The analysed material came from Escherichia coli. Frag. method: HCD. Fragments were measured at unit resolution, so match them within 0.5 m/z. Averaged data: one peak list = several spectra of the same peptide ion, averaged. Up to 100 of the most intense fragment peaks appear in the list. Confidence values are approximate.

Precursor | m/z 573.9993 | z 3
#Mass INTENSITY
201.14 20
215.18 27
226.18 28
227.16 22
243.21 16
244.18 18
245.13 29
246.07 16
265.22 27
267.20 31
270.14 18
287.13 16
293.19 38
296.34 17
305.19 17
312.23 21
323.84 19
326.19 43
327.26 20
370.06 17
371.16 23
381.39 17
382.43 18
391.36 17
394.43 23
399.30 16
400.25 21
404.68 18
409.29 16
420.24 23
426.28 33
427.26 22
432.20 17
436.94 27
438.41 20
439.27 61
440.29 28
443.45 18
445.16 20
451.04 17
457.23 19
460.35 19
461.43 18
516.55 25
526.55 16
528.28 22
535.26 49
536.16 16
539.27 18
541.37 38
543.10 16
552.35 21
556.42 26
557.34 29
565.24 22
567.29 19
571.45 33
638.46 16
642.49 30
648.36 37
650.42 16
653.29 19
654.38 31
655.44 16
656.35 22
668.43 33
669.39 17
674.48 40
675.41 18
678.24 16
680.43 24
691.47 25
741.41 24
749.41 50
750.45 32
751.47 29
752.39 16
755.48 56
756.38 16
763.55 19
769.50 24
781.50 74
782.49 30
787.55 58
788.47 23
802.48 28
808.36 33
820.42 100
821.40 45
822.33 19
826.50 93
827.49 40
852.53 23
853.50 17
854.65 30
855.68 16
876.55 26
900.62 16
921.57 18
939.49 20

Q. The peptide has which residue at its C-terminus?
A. Lysine [K].

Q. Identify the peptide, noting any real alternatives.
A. LTKPVEL(+6.02)IATLDDSAK
How sure: firm, 99%

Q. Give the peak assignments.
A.
ion	m/z
y2-NH3	201.14
b2	215.18
y3	305.19
b7^2+	394.43
y4	420.24
b8^2+	451.04
y5	535.26
y5 13C	536.16
y6	648.36
b6-H2O	650.42
b6	668.43
b6 13C	669.39
y7	749.41
b7-H2O	769.50
b7 or b15^2+	787.55
y8	820.42
y8 13C	821.40
b8	900.62

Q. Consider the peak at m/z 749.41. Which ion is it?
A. m/z 749.41, ion y7, the last 7 residues (TLDDSAK), charge 1+.

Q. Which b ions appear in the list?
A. b2, b6, b7 and b8.

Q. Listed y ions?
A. y3, y4, y5, y6, y7 and y8.